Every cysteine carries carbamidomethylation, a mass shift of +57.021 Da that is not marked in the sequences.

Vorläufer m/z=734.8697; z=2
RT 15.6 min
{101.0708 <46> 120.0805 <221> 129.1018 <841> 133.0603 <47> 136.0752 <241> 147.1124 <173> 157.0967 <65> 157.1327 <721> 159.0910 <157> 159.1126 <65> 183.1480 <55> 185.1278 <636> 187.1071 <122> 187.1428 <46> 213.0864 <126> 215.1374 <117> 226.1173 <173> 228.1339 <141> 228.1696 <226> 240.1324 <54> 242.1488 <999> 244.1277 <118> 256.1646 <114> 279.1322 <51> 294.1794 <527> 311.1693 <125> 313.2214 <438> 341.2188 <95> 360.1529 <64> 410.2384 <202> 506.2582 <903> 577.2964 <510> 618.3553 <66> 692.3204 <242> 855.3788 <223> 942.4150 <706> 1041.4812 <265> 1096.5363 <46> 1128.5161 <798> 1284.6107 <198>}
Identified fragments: y1 +K 147.1124, y2 +F 294.1794, y4 +PD 506.2582, y5 +A 577.2964, y6 +D 692.3204, y7 +Y 855.3788, y8 +S 942.4150, y9 +V 1041.4812, y10 +S 1128.5161, y12 +GV 1284.6107, b2 +AL 185.1278, b3 +G 242.1488, b4 +V 341.2188, y1-H2O 129.1018, b5-H2O 410.2384, a2 157.1327, a4 313.2214, internal-GV 157.0967, internal-VS-CO 159.1126, internal-VS 187.1071, internal-PD 213.0864, internal-GVS-H2O 226.1173, internal-GVS 244.1277, internal-PDF 360.1529, imm F 120.0805, imm Y 136.0752
Possible peptides: {"ALGVSVSYDAPDFK": "very strong"}
PTMs: none | Chemical formula: C67H101N15O22 | Theoretical neutral mass: 1467.7246 Da | Intensity explained: 88% | Cleavages seen: 11 of 13 | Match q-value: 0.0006 | Protein: Probable plasma membrane ATPase (patB, P54679) | Residues: 607-620 | Taxon: Dictyostelium discoideum | Neutral mass: 1467.725 Da

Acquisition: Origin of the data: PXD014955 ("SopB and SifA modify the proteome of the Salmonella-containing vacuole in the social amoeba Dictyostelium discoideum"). Species in the dataset: Dictyostelium discoideum and Salmonella enterica subsp. enterica serovar Typhimurium str. 14028S. The sample: fraction: gel slice 2. Protease: trypsin. The mass spectrometer used was Q Exactive, with HCD as the fragmentation method.